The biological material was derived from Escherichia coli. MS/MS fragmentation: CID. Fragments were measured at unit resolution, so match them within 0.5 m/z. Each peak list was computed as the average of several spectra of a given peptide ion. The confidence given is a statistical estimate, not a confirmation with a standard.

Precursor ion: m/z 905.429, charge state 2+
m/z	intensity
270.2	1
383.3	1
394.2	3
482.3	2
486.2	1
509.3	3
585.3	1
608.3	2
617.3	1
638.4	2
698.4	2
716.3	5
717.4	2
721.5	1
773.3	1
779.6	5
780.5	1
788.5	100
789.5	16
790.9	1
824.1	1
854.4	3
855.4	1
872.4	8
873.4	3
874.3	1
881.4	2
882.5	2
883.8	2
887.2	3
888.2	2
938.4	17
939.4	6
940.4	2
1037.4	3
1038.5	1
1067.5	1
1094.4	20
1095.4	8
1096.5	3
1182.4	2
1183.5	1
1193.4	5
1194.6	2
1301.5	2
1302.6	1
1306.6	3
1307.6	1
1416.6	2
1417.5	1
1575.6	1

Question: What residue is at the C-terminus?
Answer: Lysine [K].

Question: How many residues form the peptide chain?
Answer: 17 residues in total.

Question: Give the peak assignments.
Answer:
  394.2 y3
  509.3 y4
  881.4 y7
  938.4 y8
  1037.4 y9
  1094.4 y10
  1193.4 y11
  1306.6 y12
  788.5 y15++
  716.3 b7
  773.3 b8
  872.4 b9
  1301.5 b13
  1416.6 b14
  486.2 b5-H2O
  854.4 b9-H2O
  717.4 b7 isotope
  855.4 b9-H2O isotope
  873.4 b9 isotope
  939.4 y8 isotope
  1038.5 y9 isotope
  1095.4 y10 isotope
  1194.6 y11 isotope
  1302.6 b13 isotope
  1307.6 y12 isotope
  1417.5 b14 isotope

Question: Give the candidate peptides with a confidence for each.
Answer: YAPGDLVGVGC(cam)IVDSC(cam)K
Posterior probability: 0.99
Alternative assignments: -

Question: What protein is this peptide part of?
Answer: Aldehyde reductase YahK (yahK, P75691), residues 78 to 94.

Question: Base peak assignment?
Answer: Ion: y15++. m/z: 788.5. Corresponds to the last 15 residues (PGDLVGVGCIVDSCK), charge 2+.

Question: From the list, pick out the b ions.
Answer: b7, b8, b9, b13 and b14.